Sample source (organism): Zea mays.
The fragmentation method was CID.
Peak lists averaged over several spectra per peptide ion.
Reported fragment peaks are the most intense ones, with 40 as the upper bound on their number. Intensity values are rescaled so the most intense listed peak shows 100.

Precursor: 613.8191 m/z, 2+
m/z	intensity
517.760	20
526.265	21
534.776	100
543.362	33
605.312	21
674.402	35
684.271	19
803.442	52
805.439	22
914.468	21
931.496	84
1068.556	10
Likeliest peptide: SAHQEMALIAR
Confidence: 99%
PTMs: none | Chemical formula: C51H87N17O16S | Calculated monoisotopic mass: 1225.6237 Da | Bond coverage: 5 of 10 | Residues whose order the peaks leave open: S1-A2, A7-R11
Ions assigned: b10-H2O++ (517.760), y9-NH3++ (526.265), y9++ (534.776), y5 (543.362), p-NH3++ (605.312), y6 (674.402), b6 (684.271), y7 (803.442), y8-NH3 (914.468), y8 (931.496), y9 (1068.556)